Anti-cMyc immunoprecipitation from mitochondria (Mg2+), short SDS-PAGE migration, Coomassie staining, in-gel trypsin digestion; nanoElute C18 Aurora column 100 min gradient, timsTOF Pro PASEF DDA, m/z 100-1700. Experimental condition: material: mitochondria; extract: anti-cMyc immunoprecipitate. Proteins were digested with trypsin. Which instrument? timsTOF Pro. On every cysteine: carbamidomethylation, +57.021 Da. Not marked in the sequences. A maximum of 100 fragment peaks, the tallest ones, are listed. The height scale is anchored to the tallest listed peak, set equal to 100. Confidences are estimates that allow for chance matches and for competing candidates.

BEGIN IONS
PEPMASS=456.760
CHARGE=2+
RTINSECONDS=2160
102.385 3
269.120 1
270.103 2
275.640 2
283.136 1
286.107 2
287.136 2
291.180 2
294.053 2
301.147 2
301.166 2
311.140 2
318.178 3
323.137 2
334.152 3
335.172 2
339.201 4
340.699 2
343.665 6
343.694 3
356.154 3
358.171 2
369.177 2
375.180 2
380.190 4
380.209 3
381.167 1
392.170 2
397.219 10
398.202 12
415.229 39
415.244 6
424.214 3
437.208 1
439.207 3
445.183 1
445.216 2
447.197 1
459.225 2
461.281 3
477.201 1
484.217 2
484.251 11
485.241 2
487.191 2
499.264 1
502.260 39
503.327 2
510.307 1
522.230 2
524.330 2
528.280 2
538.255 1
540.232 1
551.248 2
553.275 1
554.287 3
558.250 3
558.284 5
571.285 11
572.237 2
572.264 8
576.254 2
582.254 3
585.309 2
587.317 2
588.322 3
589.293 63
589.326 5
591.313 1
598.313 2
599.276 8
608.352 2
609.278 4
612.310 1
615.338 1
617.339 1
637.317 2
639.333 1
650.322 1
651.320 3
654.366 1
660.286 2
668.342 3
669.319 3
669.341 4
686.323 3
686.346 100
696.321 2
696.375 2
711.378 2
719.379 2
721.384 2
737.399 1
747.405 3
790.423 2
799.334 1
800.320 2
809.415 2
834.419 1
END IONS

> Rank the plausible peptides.
LLPSSPNGK
Confidence in the match: firm, 99%
Other candidates: -

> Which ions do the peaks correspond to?
301.147 (y3-NH3), 318.178 (y3), 356.154 (SPNG internal), 369.177 (PSSP internal), 397.219 (y4-H2O), 398.202 (y4-NH3), 415.229 (y4), 484.251 (y5-H2O), 502.260 (y5), 571.285 (y6-H2O), 572.264 (y6-NH3), 589.293 (y6), 669.319 (y7-NH3), 686.346 (y7)

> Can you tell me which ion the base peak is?
At m/z 686.346: y7, corresponding to the last 7 residues (PSSPNGK), charge 1+.